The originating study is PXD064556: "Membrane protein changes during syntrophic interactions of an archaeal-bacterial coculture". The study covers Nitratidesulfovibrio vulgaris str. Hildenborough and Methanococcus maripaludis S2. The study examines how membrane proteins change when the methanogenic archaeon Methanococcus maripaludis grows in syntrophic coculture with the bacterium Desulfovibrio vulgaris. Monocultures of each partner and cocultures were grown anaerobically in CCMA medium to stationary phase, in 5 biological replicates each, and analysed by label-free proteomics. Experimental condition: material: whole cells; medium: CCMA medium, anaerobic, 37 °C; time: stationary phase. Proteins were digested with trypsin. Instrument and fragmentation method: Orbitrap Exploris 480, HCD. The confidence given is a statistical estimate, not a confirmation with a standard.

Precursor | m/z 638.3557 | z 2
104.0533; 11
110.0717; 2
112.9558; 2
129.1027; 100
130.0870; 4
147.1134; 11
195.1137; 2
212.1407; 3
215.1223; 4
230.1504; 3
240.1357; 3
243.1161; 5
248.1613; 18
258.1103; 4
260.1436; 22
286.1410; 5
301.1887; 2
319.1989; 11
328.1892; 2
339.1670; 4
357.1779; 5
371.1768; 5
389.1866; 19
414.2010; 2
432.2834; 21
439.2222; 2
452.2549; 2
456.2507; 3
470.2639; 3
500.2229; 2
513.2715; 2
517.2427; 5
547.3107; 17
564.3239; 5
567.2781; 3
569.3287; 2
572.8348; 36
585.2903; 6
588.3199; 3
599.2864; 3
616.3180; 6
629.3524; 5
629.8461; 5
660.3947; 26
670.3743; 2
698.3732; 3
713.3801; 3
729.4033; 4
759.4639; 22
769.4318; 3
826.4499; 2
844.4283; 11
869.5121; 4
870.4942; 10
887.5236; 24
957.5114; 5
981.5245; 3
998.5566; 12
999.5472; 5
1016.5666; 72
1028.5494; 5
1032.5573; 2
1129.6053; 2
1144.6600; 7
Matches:
1) MKEQVIDIATK	0.99
Precursor mass error: +5.0 ppm
Matched intensity: 90%
Order taken from the database: none
Identified fragments:
129.10: y1-H2O
1016.57: y9
572.83: y10^2
660.39: y6
887.52: y8
759.46: y7
260.14: b2
432.28: y4
389.19: b3
248.16: y2
547.31: y5
998.56: y9-H2O
319.20: y3
844.43: b7
147.11: y1
104.05: imm M
870.49: y8-NH3
1144.66: y10
616.32: b5
999.55: y9-NH3
357.18: int EQV
629.85: precursor-NH3^2
1028.55: b9
564.32: y10-NH3^2
371.18: b3-H2O
243.12: b2-NH3
957.51: b8
517.24: b4
629.35: precursor-H2O^2
339.17: int EQV-H2O
130.09: y1-NH3
729.40: b6
258.11: int EQ
869.51: y8-H2O
588.32: a5
599.29: b5-NH3
470.26: int EQVI
230.15: y2-H2O
456.25: int QVID
414.20: b7-NH3^2
1129.61: b10
328.19: int VID
500.22: b4-NH3
301.19: y3-H2O